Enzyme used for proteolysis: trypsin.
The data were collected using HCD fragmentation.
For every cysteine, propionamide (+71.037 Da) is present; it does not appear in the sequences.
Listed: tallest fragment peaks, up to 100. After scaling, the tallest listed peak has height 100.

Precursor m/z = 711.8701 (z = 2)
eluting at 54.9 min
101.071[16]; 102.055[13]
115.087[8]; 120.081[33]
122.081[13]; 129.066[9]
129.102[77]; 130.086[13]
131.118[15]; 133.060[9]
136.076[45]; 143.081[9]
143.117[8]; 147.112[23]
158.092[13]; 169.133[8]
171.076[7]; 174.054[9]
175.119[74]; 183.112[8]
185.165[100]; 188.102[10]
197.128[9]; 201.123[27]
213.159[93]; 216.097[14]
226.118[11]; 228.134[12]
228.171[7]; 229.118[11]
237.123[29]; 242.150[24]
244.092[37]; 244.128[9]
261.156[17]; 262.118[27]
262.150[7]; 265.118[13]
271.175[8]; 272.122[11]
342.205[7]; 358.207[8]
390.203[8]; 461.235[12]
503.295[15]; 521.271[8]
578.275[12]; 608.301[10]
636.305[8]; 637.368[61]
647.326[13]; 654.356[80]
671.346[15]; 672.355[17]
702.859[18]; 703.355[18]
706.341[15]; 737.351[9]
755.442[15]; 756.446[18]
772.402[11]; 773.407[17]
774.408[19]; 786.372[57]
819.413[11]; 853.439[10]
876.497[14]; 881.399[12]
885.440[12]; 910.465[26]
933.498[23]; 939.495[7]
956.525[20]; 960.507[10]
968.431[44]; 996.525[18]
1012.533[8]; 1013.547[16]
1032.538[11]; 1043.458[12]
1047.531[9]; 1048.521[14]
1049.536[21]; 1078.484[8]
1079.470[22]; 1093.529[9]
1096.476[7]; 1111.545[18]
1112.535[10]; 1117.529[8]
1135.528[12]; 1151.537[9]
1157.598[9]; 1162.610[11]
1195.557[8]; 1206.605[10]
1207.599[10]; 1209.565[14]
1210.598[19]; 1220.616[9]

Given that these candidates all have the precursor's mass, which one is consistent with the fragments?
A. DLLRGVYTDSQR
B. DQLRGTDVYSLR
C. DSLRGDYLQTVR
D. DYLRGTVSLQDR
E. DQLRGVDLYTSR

Answer: B, DQLRGTDVYSLR.

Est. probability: 0.99
Peak labels: 101.071 immonium Q | 136.076 immonium Y | 158.092 y1-NH3+ | 175.119 y1+ | 216.097 a2+ | 244.092 b2+ | 271.175 y2-NH3+ | 358.207 y3-NH3+ | 521.271 y4-NH3+ | 637.368 y5+ | 654.356 y11++ | 671.346 b6+ | 702.859 precursor-H2O++ | 703.355 precursor-NH3++ | 786.372 b7+ | 853.439 y7+ | 885.440 b8+ | 910.465 y8+ | 1049.536 y9-NH3+ | 1117.529 b10-H2O+ | 1135.528 b10+ | 1162.610 y10-NH3+